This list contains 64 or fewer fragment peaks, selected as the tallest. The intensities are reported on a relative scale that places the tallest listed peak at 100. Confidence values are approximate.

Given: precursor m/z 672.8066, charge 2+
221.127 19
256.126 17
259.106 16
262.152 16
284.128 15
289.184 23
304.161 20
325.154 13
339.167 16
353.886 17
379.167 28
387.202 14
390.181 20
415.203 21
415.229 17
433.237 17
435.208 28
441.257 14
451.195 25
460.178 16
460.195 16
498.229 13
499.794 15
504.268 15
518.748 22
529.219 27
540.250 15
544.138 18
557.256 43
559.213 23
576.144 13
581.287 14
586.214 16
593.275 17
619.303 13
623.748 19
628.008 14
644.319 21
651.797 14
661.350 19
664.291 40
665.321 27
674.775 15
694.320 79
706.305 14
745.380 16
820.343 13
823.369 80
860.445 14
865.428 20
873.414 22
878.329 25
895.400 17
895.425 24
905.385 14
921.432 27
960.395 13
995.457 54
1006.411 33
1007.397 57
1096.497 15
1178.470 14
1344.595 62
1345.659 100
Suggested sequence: TFTTAETC(cam)TNAK (0.99)
Modifications: carbamidomethylation on C8; Elemental formula: C55H89N15O22S; Theoretical neutral mass: 1343.6027 Da; Mass error: -3.0 ppm; Bond coverage: 6 of 11; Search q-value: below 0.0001; Source protein: Glucose-6-phosphate isomerase (pgi1, P78917); Precursor neutral mass: 1343.599 Da
Peak annotations: 221.127 a2, 415.229 y4-H2O, 433.237 y4, 498.229 y9++, 540.250 y10-NH3++, 593.275 y5, 664.291 precursor-NH3++, 694.320 y6, 823.369 y7, 995.457 y9, 1096.497 y10

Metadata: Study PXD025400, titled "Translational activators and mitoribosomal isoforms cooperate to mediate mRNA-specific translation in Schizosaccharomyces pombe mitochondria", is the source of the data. Derived from Schizosaccharomyces pombe 927. Peptides were generated by digestion with trypsin. These spectra were measured on timsTOF Pro.